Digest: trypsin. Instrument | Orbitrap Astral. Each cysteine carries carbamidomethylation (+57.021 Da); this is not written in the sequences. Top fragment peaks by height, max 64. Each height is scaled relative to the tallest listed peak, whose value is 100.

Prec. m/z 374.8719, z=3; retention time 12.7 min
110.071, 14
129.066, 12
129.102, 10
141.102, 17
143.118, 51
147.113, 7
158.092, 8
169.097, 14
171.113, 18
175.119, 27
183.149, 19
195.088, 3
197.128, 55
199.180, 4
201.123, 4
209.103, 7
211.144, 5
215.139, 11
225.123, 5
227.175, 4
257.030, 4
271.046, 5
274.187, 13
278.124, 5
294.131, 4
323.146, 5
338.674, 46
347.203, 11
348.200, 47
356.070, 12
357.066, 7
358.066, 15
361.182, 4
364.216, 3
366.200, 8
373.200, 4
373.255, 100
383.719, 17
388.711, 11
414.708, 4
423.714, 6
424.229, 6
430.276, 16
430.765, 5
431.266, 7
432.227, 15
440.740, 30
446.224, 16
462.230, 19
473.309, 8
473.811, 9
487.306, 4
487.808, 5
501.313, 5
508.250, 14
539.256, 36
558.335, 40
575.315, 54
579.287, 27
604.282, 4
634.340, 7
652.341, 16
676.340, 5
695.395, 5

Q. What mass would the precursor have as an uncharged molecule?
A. Take the m/z, subtract 1.00728, multiply what remains by 3, and you get 1121.594 Da.

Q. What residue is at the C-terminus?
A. R = arginine.

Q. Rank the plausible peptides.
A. EINAHGAGVVR, 99%

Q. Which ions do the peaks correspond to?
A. immonium H 110.07; y1-NH3 158.09; y1 175.12; a2 215.14; b2-H2O 225.12; y2 274.19; internal-NAH 323.15; y7²⁺ 348.20; y3 373.26; y8²⁺ 383.72; y4 430.28; y9-NH3²⁺ 432.23; y9²⁺ 440.74; y5 501.31; y6 558.34; b6-H2O 604.28; y7 695.40

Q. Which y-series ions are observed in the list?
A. y1, y2, y3, y4, y5, y6, y7, y8 and y9.